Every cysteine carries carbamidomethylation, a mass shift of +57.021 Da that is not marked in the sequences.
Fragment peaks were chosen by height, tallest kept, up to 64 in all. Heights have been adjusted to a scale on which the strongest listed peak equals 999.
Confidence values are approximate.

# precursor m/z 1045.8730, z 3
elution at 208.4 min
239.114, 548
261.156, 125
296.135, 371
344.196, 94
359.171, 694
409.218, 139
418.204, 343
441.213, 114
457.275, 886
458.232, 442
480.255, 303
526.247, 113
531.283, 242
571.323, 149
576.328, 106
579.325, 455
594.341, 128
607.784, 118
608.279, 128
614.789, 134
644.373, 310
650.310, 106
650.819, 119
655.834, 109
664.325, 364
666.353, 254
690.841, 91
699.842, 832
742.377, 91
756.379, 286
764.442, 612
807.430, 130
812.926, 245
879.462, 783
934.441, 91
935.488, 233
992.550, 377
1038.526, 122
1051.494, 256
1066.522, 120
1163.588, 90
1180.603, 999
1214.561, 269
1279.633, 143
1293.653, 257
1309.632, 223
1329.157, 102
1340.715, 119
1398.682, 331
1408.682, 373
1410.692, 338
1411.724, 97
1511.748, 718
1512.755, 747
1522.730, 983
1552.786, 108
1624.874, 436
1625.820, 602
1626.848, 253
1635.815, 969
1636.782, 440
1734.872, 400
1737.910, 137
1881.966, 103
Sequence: THGIAVSPCGAYLAIITTEGMIN[+0.9840]GLHPVNK, probability 0.99
Mods: deamidation on N23
Intensity explained: 58%
From protein: General transcription factor 3C polypeptide 4 (GTF3C4, Q9UKN8)
Position in protein: 477-506
Species: Homo sapiens
Precursor neutral mass: 3134.597 Da
Order not shown by the fragments: T1-H2, P8-A11, G20-M21, G24-L25, P27-V28, N29-K30
Peak assignments: 239.114 (b2), 261.156 (y2), 296.135 (b3), 409.218 (b4), 457.275 (y4), 480.255 (b5), 526.247 (b11 2+), 579.325 (b6), 594.341 (y5), 607.784 (b12 2+), 608.279 (b12 2+ 13C), 664.325 (b13 2+), 666.353 (b7), 690.841 (b14-H2O 2+), 699.842 (b14 2+), 756.379 (b15 2+), 764.442 (y7), 812.926 (b16 2+), 879.462 (y8), 992.550 (y9), 1051.494 (b11), 1163.588 (y11-NH3), 1180.603 (y11), 1214.561 (b12), 1309.632 (y12), 1398.682 (b14), 1410.692 (y13), 1411.724 (y27-H2O 2+), 1511.748 (b15), 1512.755 (b15 13C), 1624.874 (b16), 1737.910 (y16)

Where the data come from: The material is from Homo sapiens. Recorded for this sample: strain: LoVo. Enzyme: trypsin. Frag. method: HCD.